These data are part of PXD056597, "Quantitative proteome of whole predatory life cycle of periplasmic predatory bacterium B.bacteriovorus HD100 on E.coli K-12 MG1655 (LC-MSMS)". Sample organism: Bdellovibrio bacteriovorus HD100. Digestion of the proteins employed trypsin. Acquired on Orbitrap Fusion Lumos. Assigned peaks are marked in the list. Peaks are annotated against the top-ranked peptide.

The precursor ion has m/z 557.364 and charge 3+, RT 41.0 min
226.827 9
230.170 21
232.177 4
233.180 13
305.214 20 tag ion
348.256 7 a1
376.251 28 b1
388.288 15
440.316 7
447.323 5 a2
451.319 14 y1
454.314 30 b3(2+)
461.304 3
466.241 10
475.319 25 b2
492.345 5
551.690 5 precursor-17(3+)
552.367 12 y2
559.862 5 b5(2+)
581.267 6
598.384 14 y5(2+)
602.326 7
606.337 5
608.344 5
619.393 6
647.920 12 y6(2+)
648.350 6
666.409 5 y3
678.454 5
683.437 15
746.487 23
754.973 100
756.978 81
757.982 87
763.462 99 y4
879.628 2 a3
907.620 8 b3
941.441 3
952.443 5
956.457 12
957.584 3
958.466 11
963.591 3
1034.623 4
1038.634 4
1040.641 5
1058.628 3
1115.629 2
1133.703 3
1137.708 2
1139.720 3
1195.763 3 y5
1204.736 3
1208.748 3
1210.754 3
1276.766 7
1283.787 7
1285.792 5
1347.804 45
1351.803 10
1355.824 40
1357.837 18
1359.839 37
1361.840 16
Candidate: [+304.2071]-AVK[+304.2071]PNTK[+304.2071]
Assignment confidence: very strong, 99%
Other possibilities: none
Modified residues: a TMTpro tag on the N-terminus, a TMTpro tag on K3 and a TMTpro tag on K7
Formula: C57[13C]21H135N13[15N]6O19
Share of listed intensity explained: 30%
Bond coverage: 6 of 6
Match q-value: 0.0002
Order not fixed by the main ion series: none